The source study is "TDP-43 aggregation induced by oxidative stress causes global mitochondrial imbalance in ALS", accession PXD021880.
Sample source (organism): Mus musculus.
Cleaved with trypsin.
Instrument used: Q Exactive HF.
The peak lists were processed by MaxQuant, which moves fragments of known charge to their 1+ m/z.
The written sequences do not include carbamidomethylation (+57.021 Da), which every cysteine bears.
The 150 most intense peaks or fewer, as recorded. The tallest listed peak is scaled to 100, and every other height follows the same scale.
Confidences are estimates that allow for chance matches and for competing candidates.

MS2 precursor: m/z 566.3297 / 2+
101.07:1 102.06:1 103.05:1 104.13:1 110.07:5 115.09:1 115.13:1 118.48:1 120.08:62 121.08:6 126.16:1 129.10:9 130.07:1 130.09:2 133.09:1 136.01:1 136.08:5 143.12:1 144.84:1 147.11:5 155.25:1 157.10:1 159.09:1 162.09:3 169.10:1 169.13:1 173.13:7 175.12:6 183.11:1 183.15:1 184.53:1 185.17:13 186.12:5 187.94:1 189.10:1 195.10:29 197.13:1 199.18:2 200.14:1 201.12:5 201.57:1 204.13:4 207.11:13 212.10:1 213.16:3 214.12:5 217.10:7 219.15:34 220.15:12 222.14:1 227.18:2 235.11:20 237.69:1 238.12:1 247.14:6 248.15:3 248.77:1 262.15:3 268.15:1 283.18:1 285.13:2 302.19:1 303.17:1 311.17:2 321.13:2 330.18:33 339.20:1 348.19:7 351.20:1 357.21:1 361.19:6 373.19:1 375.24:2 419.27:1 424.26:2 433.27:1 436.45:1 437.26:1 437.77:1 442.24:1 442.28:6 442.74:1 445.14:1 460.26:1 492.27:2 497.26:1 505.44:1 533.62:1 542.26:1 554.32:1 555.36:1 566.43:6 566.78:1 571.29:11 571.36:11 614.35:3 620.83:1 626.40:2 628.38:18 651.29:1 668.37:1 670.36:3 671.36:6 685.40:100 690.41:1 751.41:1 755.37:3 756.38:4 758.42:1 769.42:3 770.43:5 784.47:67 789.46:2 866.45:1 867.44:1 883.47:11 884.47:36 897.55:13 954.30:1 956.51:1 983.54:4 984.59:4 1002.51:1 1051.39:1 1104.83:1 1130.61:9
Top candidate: FSIVGGPVLSR 0.99
Modified residues: none
Elemental formula: C52H86N14O14
Theoretical neutral mass: 1130.6448 Da
Precursor mass error: +0.0 ppm
Explained intensity: 59%
Backbone bonds with an ion: 9 of 10
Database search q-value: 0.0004
Protein match: TATA box-binding protein-associated factor RNA polymerase I subunit C (Taf1c, Q6PDZ2)
Precursor neutral mass: 1130.645 Da
Peak labels:
imm F 120.08
imm F 13C 121.08
int VG-CO 129.10
int VG 157.10
int PV-CO 169.13
int SI-CO 173.13
y1+ 175.12
int SI-H2O 183.11
int IV-CO 185.17
int PV 197.13
int SI 201.12
a2+ 207.11
int GGP 212.10
int IV 213.16
int VGG 214.12
b2-H2O+ 217.10
b2+ 235.11
y2+ 262.15
int VGGP 311.17
b3-H2O+ 330.18
b3+ 348.19
int SIVG 357.21
y3+ 375.24
y5+ 571.36
y6+ 628.38
y7-NH3+ 668.37
y7+ 685.40
y8+ 784.47
y9+ 897.55
y10+ 984.59